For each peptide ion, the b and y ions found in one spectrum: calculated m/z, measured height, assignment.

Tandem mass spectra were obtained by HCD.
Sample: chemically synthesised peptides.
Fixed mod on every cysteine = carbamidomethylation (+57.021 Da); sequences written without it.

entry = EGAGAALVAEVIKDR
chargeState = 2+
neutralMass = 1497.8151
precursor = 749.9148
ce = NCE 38
Product m/z,RelativeIntensity,Annotation
1312.758,2,y13
1241.721,14,y12
1184.700,11,y11
1113.663,53,y10
1042.625,59,y9
929.541,88,y8
830.473,100,y7
759.436,24,y6
669.357,2,b8
630.393,29,y5
621.364,1,y12(2+)
570.288,6,b7
557.335,3,y10(2+)
531.325,16,y4
521.816,2,y9(2+)
465.274,4,y8(2+)
457.204,13,b6
418.241,12,y3
415.740,3,y7(2+)
386.167,9,b5
315.130,7,b4
290.146,8,y2
258.108,10,b3
187.071,18,b2
175.119,54,y1

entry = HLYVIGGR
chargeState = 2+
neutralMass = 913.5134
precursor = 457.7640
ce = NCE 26
Product m/z,RelativeIntensity,Annotation
777.462,34,y7
664.378,100,y6
626.366,1,b5
513.282,3,b4
501.314,16,y5
414.214,6,b3
402.246,7,y4
289.162,4,y3
251.150,52,b2
175.119,2,y1

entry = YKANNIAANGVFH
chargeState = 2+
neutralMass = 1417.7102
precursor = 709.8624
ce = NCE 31
Product m/z,RelativeIntensity,Annotation
1263.648,6,b12
1127.559,26,y11
1116.580,7,b11
1056.522,7,y10
1017.511,3,b10
942.479,5,y9
846.447,4,b8
828.436,8,y8
775.410,4,b7
715.352,28,y7
704.373,7,b6
644.315,16,y6
628.331,13,y12(2+)
591.289,4,b5
573.278,8,y5
509.259,2,b10(2+)
477.246,3,b4
459.235,6,y4
402.214,3,y3
363.203,7,b3
303.145,37,y2
292.166,17,b2
156.077,100,y1

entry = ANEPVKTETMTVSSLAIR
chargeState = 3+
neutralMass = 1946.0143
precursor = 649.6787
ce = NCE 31
Product m/z,RelativeIntensity,Annotation
1202.572,4,b11
1101.525,6,b10
1078.593,5,y10
977.545,7,y9
970.484,16,b9
869.436,49,b8
846.504,36,y8
816.953,8,y15(2+)
745.457,32,y7
740.394,2,b7
718.893,5,y13(2+)
646.388,100,y6
639.346,2,b6
601.790,2,b11(2+)
559.356,30,y5
511.251,2,b5
472.324,11,y4
359.240,13,y3
315.130,15,b3
288.203,5,y2
186.087,26,b2
175.119,10,y1

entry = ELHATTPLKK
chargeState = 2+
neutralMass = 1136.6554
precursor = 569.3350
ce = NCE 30
Product m/z,RelativeIntensity,Annotation
991.557,5,b9
895.536,10,y8
863.462,11,b8
758.477,43,y7
687.440,20,y6
653.325,10,b6
586.392,8,y5
504.814,12,y9(2+)
496.282,3,b9(2+)
485.345,13,y4
451.230,11,b4
448.272,100,y8(2+)
380.193,30,b3
275.208,15,y2
243.134,2,b2
147.113,25,y1